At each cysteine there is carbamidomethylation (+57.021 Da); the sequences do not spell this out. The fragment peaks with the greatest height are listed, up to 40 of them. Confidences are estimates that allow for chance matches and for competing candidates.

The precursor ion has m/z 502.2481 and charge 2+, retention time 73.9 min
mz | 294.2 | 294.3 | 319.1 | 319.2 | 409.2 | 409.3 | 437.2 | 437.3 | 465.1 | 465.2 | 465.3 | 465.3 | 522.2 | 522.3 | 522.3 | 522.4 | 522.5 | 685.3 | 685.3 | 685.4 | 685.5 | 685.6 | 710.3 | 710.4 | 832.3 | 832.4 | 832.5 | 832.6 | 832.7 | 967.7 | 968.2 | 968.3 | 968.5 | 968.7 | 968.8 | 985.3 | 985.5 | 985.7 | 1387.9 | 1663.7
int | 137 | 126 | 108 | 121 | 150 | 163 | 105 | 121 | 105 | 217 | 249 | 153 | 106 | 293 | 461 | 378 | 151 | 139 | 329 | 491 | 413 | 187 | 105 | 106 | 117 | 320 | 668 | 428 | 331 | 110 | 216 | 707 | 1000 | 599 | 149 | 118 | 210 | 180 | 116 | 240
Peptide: GNFYLDFK
ID confidence: strong
Molecular formula: C49H66N10O13
Mass error: +0.6 ppm
Bond coverage: 5 of 7
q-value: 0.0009
From protein: DNA polymerase I (polA, A0AAE2JTK8)
Residues: 352-359
Neutral mass: 1002.482 Da
Order taken from the database: G1-N2, F7-K8
Assignments: y2 at 294.2 | b3 at 319.2 | y3 at 409.3 | b4-NH3 at 465.3 | y4 at 522.3 | y5 at 685.4 | b6 at 710.4 | y6 at 832.5

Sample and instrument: Species in the dataset: Mycoplasmoides genitalium G37 and Mycoplasma mycoides subsp. capri str. GM12. The sample: strain: JCVI-Syn3A; material: membrane-enriched cell fraction; genotype: synthetic minimal genome; medium: SP4 medium with 3 mg/mL maltose; time: stationary phase; extract: trypsin/Lys-C digest, C18 cleanup. The peptides result from digestion with trypsin. Instrument = LTQ Orbitrap Velos Pro. Low-resolution MS/MS; allow 0.5 m/z on fragment masses.